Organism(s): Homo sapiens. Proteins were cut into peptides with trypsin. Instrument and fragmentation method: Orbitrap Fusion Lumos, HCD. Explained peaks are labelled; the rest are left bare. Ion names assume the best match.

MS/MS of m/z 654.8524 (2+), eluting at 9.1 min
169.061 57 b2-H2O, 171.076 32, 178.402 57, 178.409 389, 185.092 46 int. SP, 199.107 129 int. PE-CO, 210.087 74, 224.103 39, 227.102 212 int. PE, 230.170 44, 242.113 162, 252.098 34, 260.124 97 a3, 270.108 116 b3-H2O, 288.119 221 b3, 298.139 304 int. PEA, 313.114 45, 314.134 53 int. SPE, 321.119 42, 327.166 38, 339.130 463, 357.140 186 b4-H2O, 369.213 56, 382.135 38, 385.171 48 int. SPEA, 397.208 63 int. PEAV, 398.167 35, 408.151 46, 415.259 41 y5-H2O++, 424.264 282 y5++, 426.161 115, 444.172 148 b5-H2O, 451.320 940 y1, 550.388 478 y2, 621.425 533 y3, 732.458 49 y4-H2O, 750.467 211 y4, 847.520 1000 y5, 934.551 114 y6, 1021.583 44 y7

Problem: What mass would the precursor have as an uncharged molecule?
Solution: Evaluating 2 × (m/z − 1.00728) gives 1307.690 Da.

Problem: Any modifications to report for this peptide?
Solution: Yes. What should be reported: acetylation on the N-terminus and a TMTpro tag on K10.

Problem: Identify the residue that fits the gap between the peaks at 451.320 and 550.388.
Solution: The match is valine (V): gap 99.068, residue mass 99.068.

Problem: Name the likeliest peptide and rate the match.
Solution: [+42.0106]-SGTSSPEAVK[+304.2071]
Probability: 99%

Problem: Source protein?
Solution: Protein MON2 homolog (MON2, Q7Z3U7), residues 2 to 11.

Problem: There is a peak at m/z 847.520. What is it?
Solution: That peak, m/z 847.520, is y5: the last 5 residues (PEAVK), charge 1+.

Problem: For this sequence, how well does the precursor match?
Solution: Computed m/z 654.8520, giving +0.7 ppm error.

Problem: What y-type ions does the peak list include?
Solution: y1, y2, y3, y4, y5, y6 and y7.